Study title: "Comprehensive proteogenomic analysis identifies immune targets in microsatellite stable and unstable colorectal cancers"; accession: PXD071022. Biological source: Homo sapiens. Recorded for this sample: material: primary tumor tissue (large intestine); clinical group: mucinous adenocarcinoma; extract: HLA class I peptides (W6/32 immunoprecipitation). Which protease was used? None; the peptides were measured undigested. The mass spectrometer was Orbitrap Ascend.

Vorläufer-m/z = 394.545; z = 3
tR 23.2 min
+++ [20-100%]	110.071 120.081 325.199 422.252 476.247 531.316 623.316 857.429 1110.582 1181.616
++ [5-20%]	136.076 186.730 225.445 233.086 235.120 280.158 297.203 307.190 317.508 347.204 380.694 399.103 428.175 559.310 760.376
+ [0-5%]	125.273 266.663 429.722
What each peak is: 347.204 y3 | 476.247 y4 | 623.316 y5 | 760.376 y6 | 380.694 y6(2+) | 857.429 y7 | 325.199 b3 | 422.252 b4 | 559.310 b5 | 280.158 b5(2+) | 307.190 b3-18 | 297.203 a3 | 531.316 a5 | 1181.616 p | 235.120 PH internal | 110.071 imm(H) | 120.081 imm(F)
Sequences that fit:
1. RPAPHFERTA [confident, 99%]
PTMs: none | Elemental formula: C52H80N18O14 | Monoisotopic mass: 1180.6101 Da | From protein: Protein 4.1 (EPB41, P11171) | Position in protein: 526-535 | Organism: Homo sapiens